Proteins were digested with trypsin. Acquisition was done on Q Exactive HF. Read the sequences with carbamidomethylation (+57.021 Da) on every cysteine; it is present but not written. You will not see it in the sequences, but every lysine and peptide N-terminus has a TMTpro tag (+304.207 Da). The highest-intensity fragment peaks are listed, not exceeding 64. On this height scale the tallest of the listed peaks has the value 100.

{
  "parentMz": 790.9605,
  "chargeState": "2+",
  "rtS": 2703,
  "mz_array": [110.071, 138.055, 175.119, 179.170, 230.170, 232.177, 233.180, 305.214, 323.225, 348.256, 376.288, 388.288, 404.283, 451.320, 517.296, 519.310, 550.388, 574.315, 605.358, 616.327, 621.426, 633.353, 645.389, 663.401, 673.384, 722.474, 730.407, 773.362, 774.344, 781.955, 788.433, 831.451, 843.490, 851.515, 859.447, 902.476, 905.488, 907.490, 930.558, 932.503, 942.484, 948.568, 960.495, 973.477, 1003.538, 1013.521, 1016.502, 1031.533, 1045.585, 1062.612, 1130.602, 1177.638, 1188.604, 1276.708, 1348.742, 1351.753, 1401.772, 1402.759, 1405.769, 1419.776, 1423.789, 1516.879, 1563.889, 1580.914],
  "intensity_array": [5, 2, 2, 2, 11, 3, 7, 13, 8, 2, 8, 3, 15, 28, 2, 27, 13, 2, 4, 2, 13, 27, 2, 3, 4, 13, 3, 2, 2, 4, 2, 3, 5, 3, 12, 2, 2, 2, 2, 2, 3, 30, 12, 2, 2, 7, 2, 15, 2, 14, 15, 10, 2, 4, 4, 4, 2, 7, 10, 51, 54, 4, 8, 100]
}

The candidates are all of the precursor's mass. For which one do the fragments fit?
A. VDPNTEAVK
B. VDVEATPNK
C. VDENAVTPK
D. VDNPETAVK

The answer is D, VDNPETAVK.

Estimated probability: 99%
Fragment matches: 1580.914 (p); 948.568 (y6); 451.320 (y1); 519.310 (b2); 633.353 (b3); 1130.602 (b8); 404.283 (b1); 1031.533 (b7); 1062.612 (y7); 722.474 (y4); 550.388 (y2); 305.214 (tag ion); 621.426 (y3); 960.495 (b6); 859.447 (b5); 1177.638 (y8); 376.288 (a1); 1013.521 (b7-H2O); 605.358 (a3); 781.955 (p-H2O^2+); 831.451 (a5); 851.515 (y5); 942.484 (b6-H2O); 730.407 (b4); 932.503 (a6); 1003.538 (a7); 930.558 (y6-H2O); 1045.585 (y7-NH3); 616.327 (b3-NH3)